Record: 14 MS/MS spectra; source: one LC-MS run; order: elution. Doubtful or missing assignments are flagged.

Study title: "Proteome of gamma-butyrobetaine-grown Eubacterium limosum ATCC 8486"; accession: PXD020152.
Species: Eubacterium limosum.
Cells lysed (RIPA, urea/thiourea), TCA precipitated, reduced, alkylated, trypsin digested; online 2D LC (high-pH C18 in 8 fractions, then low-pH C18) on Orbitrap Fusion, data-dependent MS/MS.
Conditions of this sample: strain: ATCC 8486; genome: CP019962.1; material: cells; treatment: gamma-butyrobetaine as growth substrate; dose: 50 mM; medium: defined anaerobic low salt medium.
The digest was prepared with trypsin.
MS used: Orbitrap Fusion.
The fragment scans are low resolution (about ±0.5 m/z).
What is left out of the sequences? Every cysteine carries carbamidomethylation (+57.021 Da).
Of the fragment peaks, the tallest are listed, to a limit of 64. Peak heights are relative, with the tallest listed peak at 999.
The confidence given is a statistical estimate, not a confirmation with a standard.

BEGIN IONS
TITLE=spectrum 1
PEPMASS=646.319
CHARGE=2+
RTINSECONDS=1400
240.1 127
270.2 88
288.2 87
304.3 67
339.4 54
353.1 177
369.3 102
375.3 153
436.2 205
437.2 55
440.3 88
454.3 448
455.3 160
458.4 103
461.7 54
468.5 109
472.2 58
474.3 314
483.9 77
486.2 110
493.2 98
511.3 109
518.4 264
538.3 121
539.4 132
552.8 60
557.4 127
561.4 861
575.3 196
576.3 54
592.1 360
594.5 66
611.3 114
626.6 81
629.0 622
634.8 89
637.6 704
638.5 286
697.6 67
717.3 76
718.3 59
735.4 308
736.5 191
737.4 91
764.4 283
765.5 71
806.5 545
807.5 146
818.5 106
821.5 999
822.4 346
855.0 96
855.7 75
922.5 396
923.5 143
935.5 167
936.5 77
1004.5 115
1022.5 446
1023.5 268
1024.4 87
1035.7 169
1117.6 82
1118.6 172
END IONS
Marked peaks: 561.4 y10(2+), 637.6 prec-18(2+), 806.5 y7, 1022.5 y9, 474.3 y4, 735.4 y6, 1023.5 y9+i, 575.3 y5, 736.5 y6+i, 935.5 y8, 807.5 y7+i, 539.4 b6-18, 557.4 b6, 1004.5 b10, 486.2 b5, 468.5 y8(2+), 818.5 b8, 270.2 b3, 288.2 y2, 1117.6 b11, 936.5 y8+i, 717.3 b7, 576.3 y5+i, 339.4 b4-18
First choice: VAVSEACTN[Deamidated]ALR
Estimated probability: 95%
Calculated mass: 1290.6238 Da
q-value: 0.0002

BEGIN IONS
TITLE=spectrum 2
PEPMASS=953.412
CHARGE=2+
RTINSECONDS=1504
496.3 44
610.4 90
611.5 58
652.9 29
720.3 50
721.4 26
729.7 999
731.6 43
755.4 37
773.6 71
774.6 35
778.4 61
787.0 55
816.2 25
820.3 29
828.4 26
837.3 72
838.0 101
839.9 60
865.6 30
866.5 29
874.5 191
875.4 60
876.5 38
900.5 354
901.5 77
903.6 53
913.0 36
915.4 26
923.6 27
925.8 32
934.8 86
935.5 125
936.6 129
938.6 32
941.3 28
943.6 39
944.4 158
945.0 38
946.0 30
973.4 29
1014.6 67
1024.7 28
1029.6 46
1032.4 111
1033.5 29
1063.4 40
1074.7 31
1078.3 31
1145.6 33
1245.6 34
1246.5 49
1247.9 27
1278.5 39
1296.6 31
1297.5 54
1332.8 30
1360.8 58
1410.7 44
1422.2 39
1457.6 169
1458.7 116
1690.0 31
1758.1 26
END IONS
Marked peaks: 729.7 y13(2+), 874.5 y7, 1457.6 y13, 944.4 prec-18(2+), 1458.7 y13+i, 1032.4 b10, 610.4 y5, 773.6 y6, 1014.6 b10-18, 875.4 y7+i, 1360.8 y12, 787.0 y14(2+), 496.3 y4, 1410.7 b13, 1278.5 b12-18, 755.4 y6-18, 774.6 y6+i, 1245.6 y11, 1074.7 y9, 1296.6 b12, 1033.5 b10+i, 915.4 b9-18
First choice: TMTDPN[Deamidated]GNTVTYNYDAK
Estimated probability: 75%
Other possibilities: TMTDPNGN[Deamidated]TVTYNYDAK [25%]
Source protein: Uncharacterized protein (B2M23_00660, A0AAC9QR19)

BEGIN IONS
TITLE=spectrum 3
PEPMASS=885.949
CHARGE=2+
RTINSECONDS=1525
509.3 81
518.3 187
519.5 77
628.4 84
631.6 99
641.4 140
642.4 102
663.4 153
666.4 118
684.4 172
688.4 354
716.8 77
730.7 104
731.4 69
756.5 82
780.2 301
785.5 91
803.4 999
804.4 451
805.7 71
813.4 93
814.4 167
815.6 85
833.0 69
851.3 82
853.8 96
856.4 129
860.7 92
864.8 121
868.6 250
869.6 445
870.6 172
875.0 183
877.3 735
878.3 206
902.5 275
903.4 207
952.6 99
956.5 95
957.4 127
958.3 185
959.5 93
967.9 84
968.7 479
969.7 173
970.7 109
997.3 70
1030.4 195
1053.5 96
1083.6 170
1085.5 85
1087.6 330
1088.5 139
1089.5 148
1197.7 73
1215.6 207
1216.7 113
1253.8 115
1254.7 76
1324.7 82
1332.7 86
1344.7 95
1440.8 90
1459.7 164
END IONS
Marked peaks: 803.4 y8, 877.3 prec-18(2+), 968.7 b9, 804.4 y8+i, 869.6 b8, 688.4 y7, 1087.6 y11, 780.2 y15(2+), 902.5 y9, 1215.6 y12, 518.3 y5, 969.7 b9+i, 870.6 b8+i, 684.4 b6, 1083.6 b10, 1459.7 y14, 1088.5 y11+i, 666.4 b6-18, 1253.8 b12, 1216.7 y12+i, 1344.7 y13, 785.5 y8-18, 519.5 y5+i, 1254.7 b12+i, 1197.7 y12-18
First choice: LVVDEQGQVN[Deamidated]GLGEQGK
Estimated probability: 99%
Calculated mass: 1769.8796 Da
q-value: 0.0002
Source protein: Phage minor structural protein GP20 (B2M23_05345, A0AAC9QSL5)

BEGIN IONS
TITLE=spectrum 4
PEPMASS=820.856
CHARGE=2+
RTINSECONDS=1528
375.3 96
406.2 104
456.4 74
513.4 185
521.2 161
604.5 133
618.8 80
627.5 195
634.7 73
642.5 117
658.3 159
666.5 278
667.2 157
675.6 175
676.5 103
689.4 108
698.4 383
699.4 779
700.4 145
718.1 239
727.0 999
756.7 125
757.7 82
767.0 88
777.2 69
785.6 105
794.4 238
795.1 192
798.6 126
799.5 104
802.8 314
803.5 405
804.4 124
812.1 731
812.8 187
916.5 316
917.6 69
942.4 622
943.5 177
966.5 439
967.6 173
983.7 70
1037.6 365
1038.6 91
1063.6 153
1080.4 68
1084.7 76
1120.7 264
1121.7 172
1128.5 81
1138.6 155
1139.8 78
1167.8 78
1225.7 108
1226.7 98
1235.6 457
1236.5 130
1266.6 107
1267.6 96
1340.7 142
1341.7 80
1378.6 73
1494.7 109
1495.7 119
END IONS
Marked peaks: 727.0 y13(2+), 812.1 prec-18(2+), 1235.6 y11, 698.4 y12(2+), 916.5 y8, 1120.7 y10, 718.1 y13-18(2+), 627.5 y6, 513.4 y5, 1121.7 y10+i, 521.2 b5, 1063.6 y9, 1236.5 y11+i, 1495.7 b14+i, 1494.7 b14, 406.2 b4, 1128.5 b10, 456.4 y4, 777.2 y14(2+), 917.6 y8+i
First choice: STGCN[Deamidated]GFCENGPIVK
Estimated probability: 99%
Calculated mass: 1639.6970 Da
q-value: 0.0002

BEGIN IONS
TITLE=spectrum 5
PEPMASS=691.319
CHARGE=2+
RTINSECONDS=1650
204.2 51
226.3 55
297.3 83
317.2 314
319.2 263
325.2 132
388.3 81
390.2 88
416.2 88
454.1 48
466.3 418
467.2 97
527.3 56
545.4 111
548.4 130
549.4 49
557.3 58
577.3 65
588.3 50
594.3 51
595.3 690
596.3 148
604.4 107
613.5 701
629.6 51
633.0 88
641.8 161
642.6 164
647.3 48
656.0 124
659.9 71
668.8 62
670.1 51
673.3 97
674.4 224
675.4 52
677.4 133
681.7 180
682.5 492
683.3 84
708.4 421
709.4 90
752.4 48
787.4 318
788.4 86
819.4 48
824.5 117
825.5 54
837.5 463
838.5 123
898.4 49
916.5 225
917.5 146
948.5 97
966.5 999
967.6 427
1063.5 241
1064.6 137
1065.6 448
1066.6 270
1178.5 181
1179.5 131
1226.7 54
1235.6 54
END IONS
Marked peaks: 966.5 y8, 613.5 y10(2+), 595.3 y5, 682.5 prec-18(2+), 837.5 y7, 1065.6 y9, 967.6 y8+i, 708.4 y6, 466.3 y4, 787.4 b7, 317.2 b3, 1066.6 y9+i, 319.2 y3, 1063.5 b9, 916.5 b8, 674.4 b6, 1178.5 b10, 641.8 y11(2+), 596.3 y5+i, 917.5 b8+i, 1064.6 b9+i, 1179.5 b10+i, 838.5 y7+i, 545.4 b5, 604.4 y10-18(2+), 948.5 y8-18, 467.2 y4+i, 709.4 y6+i, 633.0 y11-18(2+), 416.2 b4, 788.4 b7+i, 388.3 a4, 577.3 y5-18, 527.3 b5-18, 1235.6 b11, 675.4 b6+i, 204.2 y2, 898.4 b8-18, 819.4 y7-18
First choice: VGCVEEIEFN[Deamidated]GK
Estimated probability: 99%
Calculated mass: 1380.6231 Da
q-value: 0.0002

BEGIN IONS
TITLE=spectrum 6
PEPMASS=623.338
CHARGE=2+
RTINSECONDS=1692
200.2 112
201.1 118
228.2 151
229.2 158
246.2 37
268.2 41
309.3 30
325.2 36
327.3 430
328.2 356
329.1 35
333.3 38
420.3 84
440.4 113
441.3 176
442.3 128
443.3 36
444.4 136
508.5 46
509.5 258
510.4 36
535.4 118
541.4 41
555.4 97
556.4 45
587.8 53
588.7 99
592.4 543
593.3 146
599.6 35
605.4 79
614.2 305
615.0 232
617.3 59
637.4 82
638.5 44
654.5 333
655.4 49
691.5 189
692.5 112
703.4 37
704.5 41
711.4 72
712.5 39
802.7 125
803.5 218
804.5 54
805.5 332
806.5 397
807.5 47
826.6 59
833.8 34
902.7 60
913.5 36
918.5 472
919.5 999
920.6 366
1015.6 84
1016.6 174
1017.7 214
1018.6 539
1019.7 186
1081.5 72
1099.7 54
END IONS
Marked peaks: 919.5 y9, 592.4 y6, 1018.6 y10, 327.3 b3, 806.5 y8, 920.6 y9+i, 654.5 b6, 614.2 prec-18(2+), 691.5 y7, 1019.7 y10+i, 229.2 y2-17, 228.2 b2, 593.3 y6+i, 535.4 y5, 440.4 b4, 200.2 a2, 555.4 b5, 420.3 y4, 637.4 b6-17, 711.4 b7, 826.6 b8, 1099.7 b11, 655.4 b6+i, 807.5 y8+i, 556.4 b5+i, 638.5 b6-17+i, 712.5 b7+i, 333.3 y3, 246.2 y2, 913.5 b9, 309.3 b3-18
First choice: NLVLN[Deamidated]VGDSSVK
Estimated probability: 85%
Other possibilities: N[Deamidated]LVLNVGDSSVK [10%]
Calculated mass: 1244.6612 Da
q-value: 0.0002

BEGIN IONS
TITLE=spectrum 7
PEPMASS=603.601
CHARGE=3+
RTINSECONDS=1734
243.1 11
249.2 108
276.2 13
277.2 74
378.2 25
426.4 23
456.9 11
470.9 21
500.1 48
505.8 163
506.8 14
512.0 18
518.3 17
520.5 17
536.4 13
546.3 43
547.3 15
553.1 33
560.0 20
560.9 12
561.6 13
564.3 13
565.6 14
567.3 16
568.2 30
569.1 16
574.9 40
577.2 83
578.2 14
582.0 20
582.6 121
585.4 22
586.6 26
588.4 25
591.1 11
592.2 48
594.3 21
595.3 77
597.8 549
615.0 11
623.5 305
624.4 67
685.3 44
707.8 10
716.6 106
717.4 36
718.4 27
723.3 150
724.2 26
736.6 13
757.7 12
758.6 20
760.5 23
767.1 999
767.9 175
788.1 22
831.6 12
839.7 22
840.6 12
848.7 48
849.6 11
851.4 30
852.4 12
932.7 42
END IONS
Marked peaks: 767.1 y12(2+), 597.8 prec-18(3+), 623.5 y10(2+), 249.2 a2, 716.6 y11(2+), 277.2 b2, 546.3 b4-18, 574.9 y9(2+), 851.4 y7, 378.2 b3, 426.4 y7(2+), 547.3 b4-18+i, 852.4 y7+i
First choice: LYTWPHCPFCN[Deamidated]NAK
Estimated probability: 50%
Other possibilities: LYTWPHCPFCNN[Deamidated]AK [40%]
Source protein: Glutaredoxin (grxC, A0A6N3HK20)

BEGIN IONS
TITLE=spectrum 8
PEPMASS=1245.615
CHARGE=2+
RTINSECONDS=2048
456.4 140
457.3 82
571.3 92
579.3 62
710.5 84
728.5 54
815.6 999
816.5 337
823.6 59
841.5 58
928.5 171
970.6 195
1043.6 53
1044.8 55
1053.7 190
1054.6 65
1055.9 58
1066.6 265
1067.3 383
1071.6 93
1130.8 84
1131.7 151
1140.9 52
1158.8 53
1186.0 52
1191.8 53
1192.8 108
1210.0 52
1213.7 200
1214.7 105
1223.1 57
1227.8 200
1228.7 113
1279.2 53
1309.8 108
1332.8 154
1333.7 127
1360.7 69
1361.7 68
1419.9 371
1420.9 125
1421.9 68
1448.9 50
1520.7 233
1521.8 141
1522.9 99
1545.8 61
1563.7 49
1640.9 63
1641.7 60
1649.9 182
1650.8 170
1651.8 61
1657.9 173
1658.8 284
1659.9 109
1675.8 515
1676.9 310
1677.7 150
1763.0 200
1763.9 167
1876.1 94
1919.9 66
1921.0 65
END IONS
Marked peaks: 815.6 y7, 1675.8 b16, 1419.9 y13, 816.5 y7+i, 1676.9 b16+i, 1658.8 b16-17, 1520.7 y14, 1227.8 b12-18 or y11-18, 1763.0 y16, 970.6 b9, 1053.7 b10-18, 1649.9 y15, 1657.9 b16-18, 928.5 y8, 1650.8 y15+i, 1763.9 y16+i, 1332.8 y12, 1521.8 y14+i, 456.4 y4, 1333.7 y12+i, 1420.9 y13+i, 1659.9 b16-17+i, 1876.1 y17, 1071.6 b10, 571.3 y5, 1130.8 y10, 710.5 b7-18, 1360.7 b13, 1361.7 b13+i, 1919.9 b18, 1921.0 b18+i, 1545.8 b15-17, 823.6 b8-18, 841.5 b8, 728.5 b7, 1158.8 b11
First choice: EQAASQILETSSN[Deamidated]SDLPFDPIVK
Estimated probability: 95%
Calculated mass: 2489.2173 Da
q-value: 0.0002

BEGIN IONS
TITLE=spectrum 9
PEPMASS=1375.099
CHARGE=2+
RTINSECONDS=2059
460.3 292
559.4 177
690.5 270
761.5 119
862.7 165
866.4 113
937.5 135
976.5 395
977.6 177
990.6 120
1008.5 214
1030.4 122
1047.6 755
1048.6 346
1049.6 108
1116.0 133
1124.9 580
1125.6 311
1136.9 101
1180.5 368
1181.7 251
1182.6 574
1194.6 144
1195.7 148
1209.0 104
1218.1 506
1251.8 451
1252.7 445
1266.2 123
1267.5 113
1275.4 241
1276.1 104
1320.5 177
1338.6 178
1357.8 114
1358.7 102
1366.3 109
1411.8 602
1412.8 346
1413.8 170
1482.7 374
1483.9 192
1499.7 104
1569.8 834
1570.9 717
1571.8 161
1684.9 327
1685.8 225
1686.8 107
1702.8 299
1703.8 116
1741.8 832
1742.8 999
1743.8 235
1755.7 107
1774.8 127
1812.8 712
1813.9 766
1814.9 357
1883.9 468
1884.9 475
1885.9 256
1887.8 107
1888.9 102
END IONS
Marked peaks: 1742.8 y17+i, 1569.8 y15, 1741.8 y17, 1813.9 y18+i, 1047.6 y10, 1570.9 y15+i, 1812.8 y18, 1411.8 y13, 1124.9 y22(2+), 1884.9 y19+i, 1883.9 y19, 1251.8 y12, 1252.7 y12+i, 976.5 y9, 1482.7 y14, 1180.5 b12, 1412.8 y13+i, 1048.6 y10+i, 1684.9 y16, 1702.8 b17, 460.3 y4, 690.5 y6, 1275.4 y25(2+), 1685.8 y16+i, 1008.5 b10, 1483.9 y14+i, 1338.6 b14, 1320.5 b14-18, 559.4 y5 or b6, 977.6 y9+i, 862.7 y8 or y17-18(2+), 1194.6 y11, 937.5 b9, 1266.2 y25-18(2+), 990.6 b10-18, 761.5 y7, 1703.8 b17+i, 1267.5 b13, 866.4 b8, 1366.3 prec-18(2+), 1755.7 b18-18, 1887.8 b19, 1888.9 b19+i
First choice: LSDAN[Deamidated]GCFAAGDSACGFANTAMVLAEK
Estimated probability: 80%

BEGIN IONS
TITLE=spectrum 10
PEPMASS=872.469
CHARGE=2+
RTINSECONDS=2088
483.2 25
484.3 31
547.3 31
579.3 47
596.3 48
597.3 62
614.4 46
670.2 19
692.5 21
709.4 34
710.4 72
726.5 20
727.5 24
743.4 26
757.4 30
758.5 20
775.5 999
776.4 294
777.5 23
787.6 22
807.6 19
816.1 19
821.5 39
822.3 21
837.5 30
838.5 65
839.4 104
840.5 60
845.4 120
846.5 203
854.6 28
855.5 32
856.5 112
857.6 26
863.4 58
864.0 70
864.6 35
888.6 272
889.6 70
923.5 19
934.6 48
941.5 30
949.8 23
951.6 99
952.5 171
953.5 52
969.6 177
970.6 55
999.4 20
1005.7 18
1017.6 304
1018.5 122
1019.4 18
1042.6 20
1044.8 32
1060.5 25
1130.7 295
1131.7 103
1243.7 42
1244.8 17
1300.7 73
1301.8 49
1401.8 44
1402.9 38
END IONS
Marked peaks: 775.5 y7, 1017.6 y9, 1130.7 y10, 776.4 y7+i, 888.6 y8, 969.6 b9, 952.5 b9-17, 1018.5 y9+i, 856.5 b8, 839.4 b8-17, 1131.7 y10+i, 951.6 b9-18, 1300.7 y12, 710.4 b7-17, 889.6 y8+i, 838.5 b8-18, 597.3 b6-17, 840.5 b8-17+i, 970.6 b9+i, 953.5 b9-17+i, 1301.8 y12+i, 596.3 b6-18, 614.4 b6, 1401.8 y13, 1243.7 y11, 1402.9 y13+i, 709.4 b7-18, 484.3 b5-17, 547.3 y5, 757.4 y7-18, 857.6 b8+i, 483.2 b5-18, 727.5 b7, 1244.8 y11+i
First choice: IN[Deamidated]NTGLLEIPMGTTLR
Estimated probability: 60%
Other possibilities: INN[Deamidated]TGLLEIPMGTTLR [35%]
Source protein: NADH dehydrogenase (B2M23_11930, A0AAC9QUJ7)

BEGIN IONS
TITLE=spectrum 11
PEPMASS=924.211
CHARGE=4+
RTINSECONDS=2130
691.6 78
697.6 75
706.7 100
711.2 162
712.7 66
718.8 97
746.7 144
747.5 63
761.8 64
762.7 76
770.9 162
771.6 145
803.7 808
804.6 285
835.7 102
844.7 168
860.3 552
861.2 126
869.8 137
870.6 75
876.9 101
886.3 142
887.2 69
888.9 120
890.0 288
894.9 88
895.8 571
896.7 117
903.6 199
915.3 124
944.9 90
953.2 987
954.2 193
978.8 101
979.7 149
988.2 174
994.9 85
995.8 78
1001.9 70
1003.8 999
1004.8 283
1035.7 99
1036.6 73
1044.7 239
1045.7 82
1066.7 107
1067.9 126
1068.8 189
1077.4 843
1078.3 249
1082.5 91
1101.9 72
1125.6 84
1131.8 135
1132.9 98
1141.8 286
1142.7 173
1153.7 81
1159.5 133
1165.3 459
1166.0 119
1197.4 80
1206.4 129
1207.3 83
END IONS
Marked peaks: 1003.8 y19(2+), 953.2 y18(2+), 1077.4 y20(2+), 803.7 y15(2+), 895.8 y17(2+), 860.3 y16(2+), 1165.3 y31(3+), 1141.8 y21(2+), 988.2 b17(2+), 770.9 b13(2+), 1206.4 y22(2+), 1066.7 b9, 1153.7 b10, 691.6 b6
First choice: SITFNKPMFSEEEFTDALNAQDLQVGVHGVQLK selected as M+1
Estimated probability: 55%
Other possibilities: SITFNKPMFSEEEFTDALN[Deamidated]AQDLQVGVHGVQLK [25%]

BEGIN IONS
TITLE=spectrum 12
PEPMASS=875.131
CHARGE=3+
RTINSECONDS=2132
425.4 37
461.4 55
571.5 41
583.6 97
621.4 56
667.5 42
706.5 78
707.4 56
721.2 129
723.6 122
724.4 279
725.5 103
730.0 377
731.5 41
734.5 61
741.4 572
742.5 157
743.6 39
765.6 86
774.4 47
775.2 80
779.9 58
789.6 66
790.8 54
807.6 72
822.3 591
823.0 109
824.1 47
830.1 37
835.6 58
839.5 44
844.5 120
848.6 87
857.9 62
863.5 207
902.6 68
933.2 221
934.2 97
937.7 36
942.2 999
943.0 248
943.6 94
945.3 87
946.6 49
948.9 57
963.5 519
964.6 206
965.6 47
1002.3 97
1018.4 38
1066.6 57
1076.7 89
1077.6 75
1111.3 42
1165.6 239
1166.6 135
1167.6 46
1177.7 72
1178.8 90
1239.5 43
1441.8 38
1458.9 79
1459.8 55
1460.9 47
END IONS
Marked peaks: 942.2 y18(2+), 822.3 b17-18(2+), 741.4 b8, 963.5 y9, 730.0 y14(2+), 1165.6 b12, 933.2 y18-18(2+), 964.6 y9+i, 742.5 b8+i, 1166.6 b12+i, 583.6 b12(2+), 1002.3 b20(2+), 1076.7 y10, 848.6 y8, 765.6 b16-18(2+), 1458.9 y14, 1077.6 y10+i, 1177.7 y11, 734.5 y7, 1066.6 b11, 621.4 y6, 461.4 y5, 1459.8 y14+i, 774.4 b16(2+), 667.5 b14(2+), 571.5 b6, 937.7 b10
First choice: QSAVNAGIPVEVPALTLN[Deamidated]NLCGSGLK
Estimated probability: 70%
Other possibilities: QSAVNAGIPVEVPALTLNN[Deamidated]LCGSGLK [20%]
Source protein: Acetyl-CoA acetyltransferase (B2M23_01195, A0AAC9QRC8)

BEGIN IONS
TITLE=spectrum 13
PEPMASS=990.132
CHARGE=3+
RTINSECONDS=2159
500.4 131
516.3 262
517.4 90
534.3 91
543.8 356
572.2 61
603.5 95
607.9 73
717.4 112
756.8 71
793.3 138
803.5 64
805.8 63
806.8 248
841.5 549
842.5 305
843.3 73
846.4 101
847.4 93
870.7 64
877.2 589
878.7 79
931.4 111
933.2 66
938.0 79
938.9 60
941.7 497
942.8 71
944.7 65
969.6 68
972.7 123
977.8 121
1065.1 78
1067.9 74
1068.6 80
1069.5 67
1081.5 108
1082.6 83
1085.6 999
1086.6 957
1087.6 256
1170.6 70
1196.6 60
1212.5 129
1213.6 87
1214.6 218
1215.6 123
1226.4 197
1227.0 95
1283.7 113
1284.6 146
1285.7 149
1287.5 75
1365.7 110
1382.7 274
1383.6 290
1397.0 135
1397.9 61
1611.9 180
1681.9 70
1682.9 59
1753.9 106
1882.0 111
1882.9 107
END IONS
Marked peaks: 1085.6 y10, 877.2 b17(2+), 841.5 b16(2+), 941.7 b18(2+), 1383.6 b13+i, 1382.7 b13, 516.3 y4, 1214.6 y11, 1226.4 b24(2+), 1285.7 y12, 793.3 y15(2+), 1397.0 b27(2+), 1212.5 b11, 1215.6 y11+i, 1283.7 b12, 717.4 y6, 1882.0 b18, 1365.7 b13-17, 1081.5 b10, 1882.9 b18+i, 846.4 y7, 603.5 y5, 517.4 y4+i, 1213.6 b11+i, 1082.6 b10+i, 1068.6 y10-17, 607.9 y11(2+), 1681.9 b16, 1170.6 y22-18(2+), 1069.5 y10-17+i, 805.8 b15(2+), 1196.6 y11-18, 1682.9 b16+i
First choice: SASAYETEELMAVEVAAEPAAENSPMLR selected as M+2
Estimated probability: 90%
Calculated mass: 2965.3685 Da
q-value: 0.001
Source protein: Peptidase S8/S53 domain-containing protein (B2M23_13750, A0AAC9QW08)

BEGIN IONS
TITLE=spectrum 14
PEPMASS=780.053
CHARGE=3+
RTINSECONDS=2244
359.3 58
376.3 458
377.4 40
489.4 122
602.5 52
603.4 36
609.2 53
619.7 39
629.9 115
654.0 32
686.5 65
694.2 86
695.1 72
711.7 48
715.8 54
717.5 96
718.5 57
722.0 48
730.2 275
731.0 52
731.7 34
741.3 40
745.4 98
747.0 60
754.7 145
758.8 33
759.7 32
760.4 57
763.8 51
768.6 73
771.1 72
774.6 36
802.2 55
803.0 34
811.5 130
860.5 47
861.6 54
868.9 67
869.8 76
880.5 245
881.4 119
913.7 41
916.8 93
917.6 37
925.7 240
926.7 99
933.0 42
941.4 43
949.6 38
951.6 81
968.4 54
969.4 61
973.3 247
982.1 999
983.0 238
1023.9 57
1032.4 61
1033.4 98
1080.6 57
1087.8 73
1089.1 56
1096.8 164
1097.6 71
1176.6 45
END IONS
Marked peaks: 982.1 b17(2+), 376.3 y3, 730.2 b13(2+), 973.3 b17-18(2+), 880.5 y7, 925.7 b16(2+), 1096.8 b19(2+) or y19-18(2+), 811.5 b14(2+), 489.4 y4, 881.4 y7+i, 629.9 b11(2+), 717.5 y6, 694.2 b12(2+), 951.6 y8, 718.5 y6+i, 1080.6 y9, 602.5 y5, 377.4 y3+i
First choice: KN[Deamidated]GVLEEATWEEAYDLITQK
Estimated probability: 85%
Calculated mass: 2337.1376 Da
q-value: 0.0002